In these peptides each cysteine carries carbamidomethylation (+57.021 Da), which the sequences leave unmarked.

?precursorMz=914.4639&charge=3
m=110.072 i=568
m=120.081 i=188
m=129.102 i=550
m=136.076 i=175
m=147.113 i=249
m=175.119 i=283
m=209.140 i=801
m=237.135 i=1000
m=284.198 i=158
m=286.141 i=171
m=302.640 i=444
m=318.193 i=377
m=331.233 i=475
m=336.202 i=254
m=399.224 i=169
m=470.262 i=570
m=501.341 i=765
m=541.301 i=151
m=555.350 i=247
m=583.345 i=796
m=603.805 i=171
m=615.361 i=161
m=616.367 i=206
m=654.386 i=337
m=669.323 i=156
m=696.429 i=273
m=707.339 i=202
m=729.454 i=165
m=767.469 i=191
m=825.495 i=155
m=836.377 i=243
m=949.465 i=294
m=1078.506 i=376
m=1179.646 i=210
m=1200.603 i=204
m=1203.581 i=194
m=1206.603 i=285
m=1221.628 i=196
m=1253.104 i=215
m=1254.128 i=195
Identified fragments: y1 (175.119); y6 (707.339); y7 (836.377); y8 (949.465); y9 (1078.506); y10 (1206.603); y10^2 (603.805); y21^2 (1203.581); y22^2 (1253.104); b2 (237.135); b3 (336.202); b12^2 (669.323); b3-H2O (318.193); a2 (209.140); internal-VLEG (399.224); H immonium (110.072); F immonium (120.081)
Potential peptides:
  HVVFGHVLEGM[+15.9949]DVVKELESQETSR | 90%
Intensity explained: 45%
Cleavages seen: 9 of 23
Source protein: Peptidyl-prolyl cis-trans isomerase (LOC100838780, I1HEN6)
Residues: 196-219
Neutral mass: 2740.370 Da
Residues whose order the peaks leave open: H1-V2, F4-D12, S19-S23

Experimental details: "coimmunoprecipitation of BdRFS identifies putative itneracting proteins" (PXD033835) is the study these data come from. organism=Brachypodium distachyon. Sample details: material: leaf; health: healthy; extract: co-immunoprecipitation eluate, in-gel trypsin digest. Enzyme used for proteolysis: trypsin. The instrument in this experiment was Q Exactive HF; ions were fragmented by HCD.